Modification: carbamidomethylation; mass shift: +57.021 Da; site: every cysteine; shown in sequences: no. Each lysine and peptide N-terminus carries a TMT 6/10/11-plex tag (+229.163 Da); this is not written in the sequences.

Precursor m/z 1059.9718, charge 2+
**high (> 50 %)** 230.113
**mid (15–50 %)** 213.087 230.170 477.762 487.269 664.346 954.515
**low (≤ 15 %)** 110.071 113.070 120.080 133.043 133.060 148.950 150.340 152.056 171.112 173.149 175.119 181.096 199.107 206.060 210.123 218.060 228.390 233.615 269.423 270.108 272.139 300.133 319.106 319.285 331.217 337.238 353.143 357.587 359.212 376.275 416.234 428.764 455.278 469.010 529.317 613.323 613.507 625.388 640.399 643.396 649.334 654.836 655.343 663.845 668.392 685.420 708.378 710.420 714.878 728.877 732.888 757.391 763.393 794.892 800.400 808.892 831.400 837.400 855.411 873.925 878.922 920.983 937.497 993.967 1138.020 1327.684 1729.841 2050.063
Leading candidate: EGLRPGDTTS[+79.9663]TFCGTPN (low); or EGLRPGDTT[+79.9663]STFCGTPN (very low); or EGLRPGDT[+79.9663]TSTFCGTPN (very low); or EGLRPGDTTST[+79.9663]FCGTPN (very low)
Protein match: Protein kinase C iota type (PRKCI, P41743)
Position in protein: 402-418
Taxon: Homo sapiens
Assignments (top candidate): {"Imm-F": 120.080, "Imm-C(cam)": 133.043, "y1": 133.060, "y2-NH3": 213.087, "y2": 230.113, "intact tag": 230.170, "PGD internal": 270.108, "CGT internal": 319.106, "a1": 331.217, "b1": 359.212, "b2": 416.234, "b3": 529.317, "b10-H3PO4++": 613.323, "b11-H3PO4++": 663.845, "b4-NH3": 668.392, "b4": 685.420, "b7-NH3": 937.497, "b7": 954.515}

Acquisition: Organism of origin: Homo sapiens. Digestion enzyme: trypsin. Instrument for these spectra: Q Exactive.